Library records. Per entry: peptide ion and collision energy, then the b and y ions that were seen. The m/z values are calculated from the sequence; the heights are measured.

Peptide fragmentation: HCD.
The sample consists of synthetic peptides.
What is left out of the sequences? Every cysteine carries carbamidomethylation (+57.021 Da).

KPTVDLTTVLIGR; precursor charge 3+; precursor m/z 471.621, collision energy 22
[175.12, 50] y1,
[229.66, 120] y4^2,
[232.14, 190] y2,
[279.19, 110] y5^2,
[329.72, 60] y6^2,
[345.22, 519] y3,
[378.22, 40] b7^2,
[428.74, 60] b8^2,
[458.31, 999] y4,
[478.28, 60] b9^2,
[541.30, 70] b5,
[557.38, 270] y5,
[654.38, 200] b6,
[658.42, 280] y6,
[755.43, 140] b7,
[856.48, 260] b8,
[955.55, 190] b9

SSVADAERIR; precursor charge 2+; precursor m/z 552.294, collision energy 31
[175.07, 140] b2,
[175.12, 519] y1,
[274.14, 90] b3,
[288.20, 90] y2,
[322.70, 999] y5^2,
[345.18, 50] b4,
[415.73, 70] y7^2,
[444.30, 140] y3,
[465.26, 160] y8^2,
[508.78, 160] y9^2,
[644.38, 140] y5,
[759.41, 70] y6,
[816.38, 220] b8,
[830.45, 160] y7,
[929.47, 190] b9

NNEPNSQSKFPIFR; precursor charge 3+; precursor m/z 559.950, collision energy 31
[175.12, 60] y1,
[229.09, 260] b2,
[266.67, 80] y4^2,
[322.19, 40] y2,
[340.20, 20] y5^2,
[358.14, 120] b3,
[435.27, 40] y3,
[447.76, 20] y7^2,
[511.79, 10] y8^2,
[532.32, 480] y4,
[555.31, 100] y9^2,
[612.33, 140] y10^2,
[660.86, 999] y11^2,
[679.39, 200] y5,
[725.38, 100] y12^2,
[782.40, 40] y13^2,
[807.49, 50] y6,
[894.52, 100] y7,
[1022.58, 30] y8,
[1109.61, 40] y9,
[1223.65, 20] y10

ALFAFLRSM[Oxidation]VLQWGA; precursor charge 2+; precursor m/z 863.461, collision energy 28
[147.08, 90] y2,
[185.13, 100] b2,
[332.20, 140] b3,
[333.16, 689] y3,
[403.23, 140] b4,
[461.21, 130] y4,
[527.28, 120] b9^2,
[550.30, 70] b5,
[576.82, 200] b10^2,
[633.36, 120] b11^2,
[697.39, 130] b12^2,
[790.43, 370] b13^2,
[818.94, 170] b14^2,
[906.52, 40] b8,
[1053.56, 160] b9,
[1063.54, 90] y9,
[1152.62, 350] b10,
[1176.62, 70] y10,
[1265.71, 519] b11,
[1323.69, 80] y11,
[1393.77, 999] b12